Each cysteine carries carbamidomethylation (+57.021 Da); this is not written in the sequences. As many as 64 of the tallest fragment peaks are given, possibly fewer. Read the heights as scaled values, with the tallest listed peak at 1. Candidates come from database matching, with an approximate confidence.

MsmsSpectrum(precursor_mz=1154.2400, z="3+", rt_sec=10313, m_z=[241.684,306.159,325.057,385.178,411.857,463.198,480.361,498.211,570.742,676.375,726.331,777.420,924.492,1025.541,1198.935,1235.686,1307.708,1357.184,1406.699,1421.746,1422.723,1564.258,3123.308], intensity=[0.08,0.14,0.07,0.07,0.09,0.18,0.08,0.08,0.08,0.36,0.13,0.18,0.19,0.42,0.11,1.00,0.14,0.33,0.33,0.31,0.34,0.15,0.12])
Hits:
1. WFEWVSGN(deam)EVRGESIYVDAPITFTPIYQR | 55%
2. something else | 45%
Annotation: 1235.686: y_10; 1025.541: y_8; 676.375: y_5; 1406.699: y_25++; 1357.184: y_24++; 1421.746: y_12; 924.492: y_7; 777.420: y_6; 463.198: b_3; 1564.258: y_27++; 306.159: a_2

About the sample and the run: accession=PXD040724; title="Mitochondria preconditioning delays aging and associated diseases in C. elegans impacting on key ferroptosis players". Organism of origin: Caenorhabditis elegans. About 4000 worms per sample lysed with a TissueLyser II, in-solution tryptic digestion, micro-SPE clean-up, LC-MS/MS on a Q Exactive. Sample details: material: whole worms; extract: tryptic digest of worm lysate. The protease here was trypsin. The peptides were measured on Q Exactive.